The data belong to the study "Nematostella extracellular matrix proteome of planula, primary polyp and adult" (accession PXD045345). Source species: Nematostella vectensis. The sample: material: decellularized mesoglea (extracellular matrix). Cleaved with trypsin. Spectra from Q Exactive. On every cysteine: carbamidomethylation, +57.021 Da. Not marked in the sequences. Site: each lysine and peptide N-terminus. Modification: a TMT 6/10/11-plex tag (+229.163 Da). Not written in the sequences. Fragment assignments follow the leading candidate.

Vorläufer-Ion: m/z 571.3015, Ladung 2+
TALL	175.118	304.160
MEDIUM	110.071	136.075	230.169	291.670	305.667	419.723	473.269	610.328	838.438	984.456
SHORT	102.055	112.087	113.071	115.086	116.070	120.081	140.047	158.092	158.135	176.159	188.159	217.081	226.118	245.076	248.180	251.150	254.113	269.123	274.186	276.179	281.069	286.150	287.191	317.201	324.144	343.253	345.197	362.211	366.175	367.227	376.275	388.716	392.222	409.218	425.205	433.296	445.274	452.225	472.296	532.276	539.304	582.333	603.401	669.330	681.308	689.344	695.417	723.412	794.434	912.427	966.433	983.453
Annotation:
y1: 175.118
y2: 304.160
y4: 532.276
y5: 669.330
b1: 287.191
b2: 473.269
b3: 610.328
b4: 723.412
b4^2+: 362.211
b5: 838.438
b5^2+: 419.723
y1-NH3: 158.092
y2-H2O: 286.150
a2: 445.274
a3: 582.333
a4: 695.417
internal DE-CO: 217.081
internal DE: 245.076
internal HL: 251.150
internal WH: 324.144
internal HLD: 366.175
imm E: 102.055
imm H: 110.071
imm R-NH3: 112.087
intact tag: 230.169
Plausible peptides: {"GWHLDER": "98%"}
Modifications: only the fixed ones | Formula: C48[13C]4H77N14[15N]O14 | Calculated mass: 1140.5879 Da | Explained intensity: 65% | Cleavages seen: 6 of 6 | From protein: Malate synthase (NEMVEDRAFT_v1g160432, A7RM90) | Observed mass: 1140.588 Da | Order not shown by the fragments: none